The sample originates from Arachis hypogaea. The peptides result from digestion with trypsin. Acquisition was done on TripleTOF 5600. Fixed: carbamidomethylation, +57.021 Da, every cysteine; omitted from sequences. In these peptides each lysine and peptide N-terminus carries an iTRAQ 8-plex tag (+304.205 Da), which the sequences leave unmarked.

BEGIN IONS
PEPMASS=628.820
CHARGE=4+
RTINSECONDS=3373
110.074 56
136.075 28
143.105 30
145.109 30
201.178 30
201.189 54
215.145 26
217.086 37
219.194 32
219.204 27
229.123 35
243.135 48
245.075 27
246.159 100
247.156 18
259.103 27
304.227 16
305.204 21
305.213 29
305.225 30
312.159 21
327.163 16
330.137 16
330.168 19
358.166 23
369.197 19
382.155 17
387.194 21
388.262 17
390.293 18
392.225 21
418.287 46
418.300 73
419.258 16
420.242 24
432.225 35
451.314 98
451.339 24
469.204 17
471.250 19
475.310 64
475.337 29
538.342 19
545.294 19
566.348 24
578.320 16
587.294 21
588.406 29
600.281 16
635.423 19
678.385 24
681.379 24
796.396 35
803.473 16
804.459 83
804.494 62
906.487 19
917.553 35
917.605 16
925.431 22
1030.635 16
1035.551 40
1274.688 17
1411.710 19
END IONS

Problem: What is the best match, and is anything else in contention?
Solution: LGLTDLLEDLEAEDDDK
Confidence in the match: 99%
Lower-ranked matches: none in contention

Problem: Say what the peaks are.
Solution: 305.213 [intact tag], 390.293 [a1+], 418.300 [b1+], 451.314 [y1+], 475.310 [b2+], 566.348 [y2+], 588.406 [b3+], 681.379 [y3+], 796.396 [y4+], 804.459 [b5+], 917.553 [b6+], 925.431 [y5+], 1030.635 [b7+], 1274.688 [b9+]

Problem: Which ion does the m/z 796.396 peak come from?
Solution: The identity of the m/z 796.396 peak is y4+: the last 4 residues (DDDK), charge 1+.

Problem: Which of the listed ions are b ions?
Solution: b1, b2, b3, b5, b6, b7 and b9.

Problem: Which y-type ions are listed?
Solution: y1, y2, y3, y4 and y5.